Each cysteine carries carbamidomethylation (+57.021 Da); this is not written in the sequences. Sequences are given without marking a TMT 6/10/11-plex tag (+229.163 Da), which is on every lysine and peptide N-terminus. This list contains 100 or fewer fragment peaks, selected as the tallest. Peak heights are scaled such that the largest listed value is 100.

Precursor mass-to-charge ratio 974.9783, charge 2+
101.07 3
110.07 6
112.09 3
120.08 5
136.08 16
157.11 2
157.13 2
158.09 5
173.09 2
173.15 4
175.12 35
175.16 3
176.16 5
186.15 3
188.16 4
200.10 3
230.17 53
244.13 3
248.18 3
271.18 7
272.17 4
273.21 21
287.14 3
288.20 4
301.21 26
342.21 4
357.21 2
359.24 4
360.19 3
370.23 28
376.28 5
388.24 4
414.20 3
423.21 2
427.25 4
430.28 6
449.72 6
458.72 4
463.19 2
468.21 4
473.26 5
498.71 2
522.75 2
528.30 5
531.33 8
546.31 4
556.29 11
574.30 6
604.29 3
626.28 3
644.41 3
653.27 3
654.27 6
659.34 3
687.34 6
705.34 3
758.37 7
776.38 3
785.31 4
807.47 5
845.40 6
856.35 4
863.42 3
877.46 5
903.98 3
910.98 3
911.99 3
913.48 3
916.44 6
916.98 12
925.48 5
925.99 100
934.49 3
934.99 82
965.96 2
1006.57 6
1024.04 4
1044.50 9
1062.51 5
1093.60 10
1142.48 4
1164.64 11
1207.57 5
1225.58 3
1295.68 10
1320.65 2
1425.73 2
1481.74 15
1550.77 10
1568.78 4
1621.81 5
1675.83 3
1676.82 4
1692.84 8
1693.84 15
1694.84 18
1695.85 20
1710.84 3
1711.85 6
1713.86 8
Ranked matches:
- AS(+79.97)GEMASAQYITAALR | 0.99
Chemical formula: C77[13C]4H135N21[15N]O29PS
Monoisotopic mass: 1947.9328 Da
Explained intensity: 60%
Cleavages seen: 13 of 15
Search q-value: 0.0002
Neutral mass: 1947.942 Da
Order not fixed by the main ion series: G3-E4, A8-Q9
Fragment ions:
mz,ion
175.12,y1 +R
288.20,y2 +L
359.24,y3 +A
430.28,y4 +A
531.33,y5 +T
644.41,y6 +I
807.47,y7 +Y
1006.57,y9 +AQ
1093.60,y10 +S
1164.64,y11 +A
1295.68,y12 +M
1481.74,y14 +GE
301.21,b1 +A
468.21,b2 +S(+79.97)
654.27,b4 +GE
785.31,b5 +M
856.35,b6 +A
1142.48,b9 +SAQ
157.11,y1-H2O
158.09,y1-NH3
271.18,y2-NH3
342.21,y3-NH3
574.30,y11-NH3²⁺
1550.77,y15-H3PO4
370.23,b2-H3PO4
427.25,b3-H3PO4
556.29,b4-H3PO4
687.34,b5-H3PO4
758.37,b6-H3PO4
845.40,b7-H3PO4
916.44,b8-H3PO4
1044.50,b9-H3PO4
1207.57,b10-H3PO4
1320.65,b11-H3PO4
273.21,a1
626.28,a4
925.99,parent-H3PO4²⁺
173.09,internal-TA
200.10,internal-AQ
244.13,internal-TAA
287.14,internal-SAQ
357.21,internal-ITAA
101.07,Q immonium
112.09,R-NH3 immonium
136.08,Y immonium
230.17,intact tag

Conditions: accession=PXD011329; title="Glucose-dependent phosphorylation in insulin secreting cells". Organism(s): Rattus norvegicus. Sample details: strain: INS-1E; material: cell lysate; medium: Krebs-Ringer bicarbonate HEPES buffer; extract: TiO2 phosphopeptide-enriched; multiplexed conditions: high glucose 16.7 mM and low glucose 2.5 mM at 5, 30 and 60 min. Cleaved with trypsin. Instrument of acquisition: LTQ Orbitrap Elite.